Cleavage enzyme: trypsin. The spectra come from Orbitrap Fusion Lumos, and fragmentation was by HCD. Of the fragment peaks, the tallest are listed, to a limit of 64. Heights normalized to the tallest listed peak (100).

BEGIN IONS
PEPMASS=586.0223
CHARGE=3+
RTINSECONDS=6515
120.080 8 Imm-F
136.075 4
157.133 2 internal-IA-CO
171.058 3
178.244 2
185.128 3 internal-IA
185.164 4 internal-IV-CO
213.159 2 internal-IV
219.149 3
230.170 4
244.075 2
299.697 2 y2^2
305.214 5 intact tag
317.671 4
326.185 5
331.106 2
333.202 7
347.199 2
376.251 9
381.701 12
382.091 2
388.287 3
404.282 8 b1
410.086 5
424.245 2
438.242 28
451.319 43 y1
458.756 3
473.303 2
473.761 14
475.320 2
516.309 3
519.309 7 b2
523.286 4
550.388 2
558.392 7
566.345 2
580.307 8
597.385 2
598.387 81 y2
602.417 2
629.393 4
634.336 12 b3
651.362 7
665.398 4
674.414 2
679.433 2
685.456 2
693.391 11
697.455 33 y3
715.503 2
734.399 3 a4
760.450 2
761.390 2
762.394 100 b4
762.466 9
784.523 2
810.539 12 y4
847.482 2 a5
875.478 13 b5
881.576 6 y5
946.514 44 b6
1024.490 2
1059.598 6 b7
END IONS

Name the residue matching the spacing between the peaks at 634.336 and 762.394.
Subtraction gives 128.058, which matches the residue mass of glutamine (Q) (128.059).

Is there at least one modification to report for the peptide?
Yes, modified as follows: a TMTpro tag on the N-terminus and a TMTpro tag on K10.

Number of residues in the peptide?
Residue count: 10.

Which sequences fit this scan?
[TMTpro]-VDDQIAIVFK[TMTpro] - confident, 99%

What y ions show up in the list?
y1, y2, y3, y4 and y5.

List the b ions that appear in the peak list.
b1, b2, b3, b4, b5, b6 and b7.

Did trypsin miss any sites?
No missed cleavages.

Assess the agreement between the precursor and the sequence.
m/z calculated: 586.0215. Resulting error: +1.3 ppm.